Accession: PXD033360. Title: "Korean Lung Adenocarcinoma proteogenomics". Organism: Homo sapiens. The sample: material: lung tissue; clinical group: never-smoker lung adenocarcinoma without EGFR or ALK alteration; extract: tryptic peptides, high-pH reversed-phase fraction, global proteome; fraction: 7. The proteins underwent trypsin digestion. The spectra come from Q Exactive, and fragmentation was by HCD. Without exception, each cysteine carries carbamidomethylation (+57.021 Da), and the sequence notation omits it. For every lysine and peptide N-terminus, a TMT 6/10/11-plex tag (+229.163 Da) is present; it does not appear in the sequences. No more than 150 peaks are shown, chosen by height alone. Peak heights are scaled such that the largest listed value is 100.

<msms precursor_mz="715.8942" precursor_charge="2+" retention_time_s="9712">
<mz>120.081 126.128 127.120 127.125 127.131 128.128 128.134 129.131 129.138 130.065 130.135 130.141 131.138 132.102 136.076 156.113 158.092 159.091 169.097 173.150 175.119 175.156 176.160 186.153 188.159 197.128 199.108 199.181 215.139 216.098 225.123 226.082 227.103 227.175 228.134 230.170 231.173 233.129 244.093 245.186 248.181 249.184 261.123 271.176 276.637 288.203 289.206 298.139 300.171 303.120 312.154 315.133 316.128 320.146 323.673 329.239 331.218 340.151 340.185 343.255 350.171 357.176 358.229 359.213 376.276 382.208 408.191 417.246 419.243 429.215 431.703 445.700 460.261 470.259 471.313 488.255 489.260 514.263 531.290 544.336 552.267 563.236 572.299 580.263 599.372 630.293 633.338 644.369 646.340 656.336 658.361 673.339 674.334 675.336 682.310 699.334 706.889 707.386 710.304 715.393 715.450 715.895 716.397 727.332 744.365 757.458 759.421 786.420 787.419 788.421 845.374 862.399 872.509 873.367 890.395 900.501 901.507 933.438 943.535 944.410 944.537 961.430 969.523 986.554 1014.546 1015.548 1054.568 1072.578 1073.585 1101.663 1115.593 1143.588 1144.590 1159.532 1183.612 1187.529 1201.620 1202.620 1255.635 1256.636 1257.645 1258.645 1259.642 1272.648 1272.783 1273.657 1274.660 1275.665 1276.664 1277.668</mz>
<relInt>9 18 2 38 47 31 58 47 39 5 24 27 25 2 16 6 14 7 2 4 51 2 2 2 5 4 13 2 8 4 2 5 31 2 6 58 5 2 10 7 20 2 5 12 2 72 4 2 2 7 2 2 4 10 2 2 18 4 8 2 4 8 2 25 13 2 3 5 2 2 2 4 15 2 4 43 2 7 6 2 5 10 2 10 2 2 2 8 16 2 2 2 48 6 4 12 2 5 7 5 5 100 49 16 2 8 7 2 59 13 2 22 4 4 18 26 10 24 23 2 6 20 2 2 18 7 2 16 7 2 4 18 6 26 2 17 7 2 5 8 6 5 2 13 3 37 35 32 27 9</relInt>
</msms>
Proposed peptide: EEWLLNEIR
Probability: 99%
Elemental formula: C62[13C]4H104N15[15N]O19
Error: -2.1 ppm
Observed mass: 1429.774 Da
Peptide ends: one end was not made by the enzyme
Order taken from the database: none
Fragment assignments:
  175.119 y1+
  288.203 y2+
  417.246 y3+
  531.290 y4+
  644.369 y5+
  757.458 y6+
  943.535 y7+
  1072.578 y8+
  359.213 b1+
  488.255 b2+
  674.334 b3+
  787.419 b4+
  900.501 b5+
  1014.546 b6+
  1143.588 b7+
  158.092 y1-NH3+
  271.176 y2-NH3+
  514.263 y4-NH3+
  1054.568 y8-H2O+
  331.218 a1+
  460.261 a2+
  646.340 a3+
  759.421 a4+
  872.509 a5+
  986.554 a6+
  1115.593 a7+
  706.889 precursor-H2O++
  707.386 precursor-NH3++
  715.895 precursor++
  199.181 internal LL-CO
  216.098 internal NE-CO
  226.082 internal NE-H2O
  227.175 internal LL
  228.134 internal LN
  244.093 internal NE
  300.171 internal WL
  316.128 internal EW
  357.176 internal LNE
  429.215 internal EWL
  470.259 internal LLNE
  159.091 immonium W
  230.170 whole tag
  126.128 reporter ion
  127.120 reporter ion
  127.125 reporter ion
  127.131 reporter ion
  128.128 reporter ion
  128.134 reporter ion
  129.131 reporter ion
  129.138 reporter ion
  130.135 reporter ion
  130.141 reporter ion
  131.138 reporter ion
  231.173 whole tag isotope
  289.206 y2+ isotope
  489.260 b2+ isotope
  675.336 b3+ isotope
  716.397 precursor++ isotope
  788.421 b4+ isotope
  901.507 b5+ isotope
  944.537 y7+ isotope
  1015.548 b6+ isotope
  1073.585 y8+ isotope
  1144.590 b7+ isotope